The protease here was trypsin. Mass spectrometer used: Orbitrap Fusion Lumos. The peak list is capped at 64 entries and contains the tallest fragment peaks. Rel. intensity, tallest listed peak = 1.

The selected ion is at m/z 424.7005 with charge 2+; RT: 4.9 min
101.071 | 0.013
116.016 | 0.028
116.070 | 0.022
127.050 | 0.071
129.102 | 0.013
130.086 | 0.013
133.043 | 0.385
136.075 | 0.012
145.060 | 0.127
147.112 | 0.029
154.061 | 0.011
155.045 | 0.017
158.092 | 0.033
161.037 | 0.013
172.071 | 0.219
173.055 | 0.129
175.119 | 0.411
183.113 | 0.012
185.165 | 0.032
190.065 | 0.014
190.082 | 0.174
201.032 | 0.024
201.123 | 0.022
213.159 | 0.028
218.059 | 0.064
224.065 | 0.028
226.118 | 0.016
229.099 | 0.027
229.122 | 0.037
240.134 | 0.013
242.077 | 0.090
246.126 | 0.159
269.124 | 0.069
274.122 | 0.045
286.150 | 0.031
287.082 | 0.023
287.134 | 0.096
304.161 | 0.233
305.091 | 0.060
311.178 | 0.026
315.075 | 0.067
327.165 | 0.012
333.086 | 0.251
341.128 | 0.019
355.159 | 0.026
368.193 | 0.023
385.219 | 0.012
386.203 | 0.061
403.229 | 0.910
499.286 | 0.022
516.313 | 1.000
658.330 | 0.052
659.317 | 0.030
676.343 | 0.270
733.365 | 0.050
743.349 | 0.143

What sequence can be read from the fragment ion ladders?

Precursor m/z 424.7005, charge 2+, neutral mass 847.386 Da.

Beginning at water plus a proton (19.018), read the y ions from the C-terminus:
y1 175.119: +156.101 = R
y2 304.161: +129.042 = E
y3 403.229: +99.068 = V
y4 516.313: +113.084 = L/I
y5 676.343: +160.030 = C(+57.02)
y6 733.365: +57.022 = G
Gap from the last y ion to MH+: 115.03 = D

b ions: N-terminus first, starting mass one proton (1.007):
b2 173.055: +172.048 = a gap that may be D + G (this step gives no order)
b3 333.086: +160.031 = C(+57.02)

Peptide match DGC[Carbamidomethyl]IVER; calc. mass 847.386 Da. The steps do not tell L from I, so the letters chosen there are not shown by the ladders.

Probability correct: 99%
Assigned peaks:
| m/z | ion |
|---|---|
| 133.04 | C(cam) immonium |
| 145.06 | a2 |
| 155.05 | b2-H2O |
| 158.09 | y1-NH3 |
| 173.06 | b2 |
| 175.12 | y1 |
| 185.17 | internal-IV-CO |
| 190.07 | internal-GC[Carbamidomethyl]-CO |
| 213.16 | internal-IV |
| 218.06 | internal-GC[Carbamidomethyl] |
| 246.13 | internal-C[Carbamidomethyl]I-CO |
| 274.12 | internal-C[Carbamidomethyl]I |
| 286.15 | y2-H2O |
| 287.13 | y2-NH3 |
| 304.16 | y2 |
| 305.09 | a3 |
| 315.08 | b3-H2O |
| 333.09 | b3 |
| 385.22 | y3-H2O |
| 386.20 | y3-NH3 |
| 403.23 | y3 |
| 499.29 | y4-NH3 |
| 516.31 | y4 |
| 658.33 | y5-H2O |
| 659.32 | y5-NH3 |
| 676.34 | y5 |
| 733.37 | y6 |